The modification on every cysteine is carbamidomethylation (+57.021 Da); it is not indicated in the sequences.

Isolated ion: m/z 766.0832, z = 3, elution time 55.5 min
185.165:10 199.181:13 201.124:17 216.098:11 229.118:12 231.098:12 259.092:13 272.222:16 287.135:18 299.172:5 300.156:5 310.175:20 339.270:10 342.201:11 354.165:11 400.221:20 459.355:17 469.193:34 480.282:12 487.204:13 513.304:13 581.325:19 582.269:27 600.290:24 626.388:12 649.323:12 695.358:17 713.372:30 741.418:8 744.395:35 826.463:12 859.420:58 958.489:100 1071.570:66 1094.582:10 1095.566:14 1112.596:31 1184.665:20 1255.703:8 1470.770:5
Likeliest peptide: EELDLIITNALIVDYTGIYK
Match confidence: 0.99
PTMs: none; Chemical formula: C106H170N22O34; Calculated monoisotopic mass: 2295.2250 Da; Source protein: Urease subunit beta (ureB, P69996); Position in protein: 64-83; Taxon: Helicobacter pylori; Observed mass: 2295.228 Da
Explained peaks: int. LD-CO at 201.124, int. TN at 216.098, int. LD at 229.118, a2 at 231.098, b2 at 259.092, int. TNA at 287.135, int. NAL at 299.172, y2 at 310.175, int. LDL at 342.201, b3-H2O at 354.165, int. ITNA at 400.221, b4-H2O at 469.193, y4 at 480.282, b4 at 487.204, y5 at 581.325, b5-H2O at 582.269, b5 at 600.290, b6-H2O at 695.358, b6 at 713.372, y6 at 744.395, b7 at 826.463, y7 at 859.420, y8 at 958.489, y9 at 1071.570, b10-H2O at 1094.582, b10-NH3 at 1095.566, b10 at 1112.596, y10 at 1184.665, y11 at 1255.703, y13 at 1470.770

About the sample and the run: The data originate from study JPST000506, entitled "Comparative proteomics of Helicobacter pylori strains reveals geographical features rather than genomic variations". Sample conditions: organism: Helicobacter pylori. Enzyme used for proteolysis: trypsin.